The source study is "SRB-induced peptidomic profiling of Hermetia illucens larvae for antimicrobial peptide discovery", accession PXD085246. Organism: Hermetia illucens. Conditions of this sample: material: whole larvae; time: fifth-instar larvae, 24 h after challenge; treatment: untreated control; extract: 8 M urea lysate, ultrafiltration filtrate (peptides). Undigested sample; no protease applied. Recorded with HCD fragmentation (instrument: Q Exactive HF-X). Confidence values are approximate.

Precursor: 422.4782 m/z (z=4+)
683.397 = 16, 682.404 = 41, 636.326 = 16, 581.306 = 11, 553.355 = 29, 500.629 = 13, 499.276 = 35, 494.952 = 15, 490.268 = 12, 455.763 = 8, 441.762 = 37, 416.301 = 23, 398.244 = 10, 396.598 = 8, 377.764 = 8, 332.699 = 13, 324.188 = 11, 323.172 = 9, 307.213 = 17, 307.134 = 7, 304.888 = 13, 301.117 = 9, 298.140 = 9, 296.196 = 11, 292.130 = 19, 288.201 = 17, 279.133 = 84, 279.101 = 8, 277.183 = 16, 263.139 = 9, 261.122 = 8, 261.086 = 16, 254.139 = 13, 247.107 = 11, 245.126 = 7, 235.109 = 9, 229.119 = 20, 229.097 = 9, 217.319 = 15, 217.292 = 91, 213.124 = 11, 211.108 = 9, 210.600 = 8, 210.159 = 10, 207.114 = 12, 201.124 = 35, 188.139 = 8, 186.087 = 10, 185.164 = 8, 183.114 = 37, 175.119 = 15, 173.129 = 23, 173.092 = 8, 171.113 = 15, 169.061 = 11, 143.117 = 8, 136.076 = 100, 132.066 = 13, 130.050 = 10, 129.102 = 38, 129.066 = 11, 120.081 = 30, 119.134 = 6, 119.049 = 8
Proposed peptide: EVIGQYDSIEHKLR (0.99)
PTMs: none | Precursor mass error: +5.9 ppm | Intensity explained: 37% | Species: Hermetia illucens | Precursor neutral mass: 1685.884 Da
Peak annotations:
| m/z | ion |
|---|---|
| 136.076 | Y immonium |
| 175.119 | y1 |
| 201.124 | a2 |
| 211.108 | b2-H2O |
| 229.119 | b2 |
| 277.183 | y4 2+ |
| 288.201 | y2 |
| 324.188 | b3-H2O |
| 332.699 | y5-H2O 2+ |
| 398.244 | y6 2+ |
| 416.301 | y3 |
| 441.762 | y7 2+ |
| 490.268 | y8-H2O 2+ |
| 499.276 | y8 2+ |
| 553.355 | y4 |
| 636.326 | y10-NH3 2+ |
| 682.404 | y5 |